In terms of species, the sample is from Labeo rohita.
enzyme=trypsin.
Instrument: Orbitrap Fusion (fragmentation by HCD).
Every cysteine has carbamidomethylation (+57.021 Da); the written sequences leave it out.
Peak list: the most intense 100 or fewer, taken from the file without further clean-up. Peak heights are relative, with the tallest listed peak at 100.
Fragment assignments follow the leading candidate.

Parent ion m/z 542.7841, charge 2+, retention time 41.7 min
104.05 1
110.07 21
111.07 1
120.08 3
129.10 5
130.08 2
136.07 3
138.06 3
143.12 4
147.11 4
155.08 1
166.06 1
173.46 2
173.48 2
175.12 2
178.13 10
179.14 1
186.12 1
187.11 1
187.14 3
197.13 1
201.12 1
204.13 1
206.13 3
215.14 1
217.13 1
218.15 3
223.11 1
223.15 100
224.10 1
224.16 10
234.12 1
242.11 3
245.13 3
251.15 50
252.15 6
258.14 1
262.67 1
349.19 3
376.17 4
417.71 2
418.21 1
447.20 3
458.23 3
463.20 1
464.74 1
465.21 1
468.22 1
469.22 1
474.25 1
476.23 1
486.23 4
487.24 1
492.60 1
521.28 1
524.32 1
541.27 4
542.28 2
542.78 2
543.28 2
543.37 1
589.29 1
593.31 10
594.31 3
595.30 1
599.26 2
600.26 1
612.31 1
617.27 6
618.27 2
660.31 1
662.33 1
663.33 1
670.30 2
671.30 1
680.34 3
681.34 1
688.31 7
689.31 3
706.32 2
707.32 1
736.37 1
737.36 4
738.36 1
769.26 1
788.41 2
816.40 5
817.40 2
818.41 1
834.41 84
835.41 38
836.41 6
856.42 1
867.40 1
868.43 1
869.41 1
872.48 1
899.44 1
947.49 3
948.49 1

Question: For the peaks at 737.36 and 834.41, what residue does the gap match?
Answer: Gap: 97.05 | Match: proline (P) | Residue mass: 97.05

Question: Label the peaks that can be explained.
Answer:
104.05 → imm M
110.07 → imm H
111.07 → imm H isotope
120.08 → imm F
129.10 → y1-H2O
130.08 → y1-NH3
147.11 → y1
155.08 → int. PG
201.12 → y2-NH3
217.13 → int. PF-CO
218.15 → y2
223.15 → a2
224.10 → int. PGS-H2O
224.16 → a2 isotope
242.11 → int. PGS
245.13 → int. PF
251.15 → b2
252.15 → b2 isotope
349.19 → y3
376.17 → int. PFM
417.71 → y8^2
418.21 → y8^2 isotope
447.20 → int. PFMA
463.20 → int. SPFM
474.25 → y9^2
486.23 → int. PGSPF
487.24 → int. PGSPF isotope
593.31 → y5
594.31 → y5 isotope
617.27 → int. PGSPFM
618.27 → int. PGSPFM isotope
662.33 → y6-H2O
680.34 → y6
681.34 → y6 isotope
736.37 → b7
737.36 → y7
738.36 → y7 isotope
816.40 → y8-H2O
817.40 → y8-H2O isotope
818.41 → y8-H2O 2nd isotope
834.41 → y8
835.41 → y8 isotope
836.41 → y8 2nd isotope
867.40 → b8
947.49 → y9
948.49 → y9 isotope

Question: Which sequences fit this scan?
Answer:
  HIPGSPFMAK 99%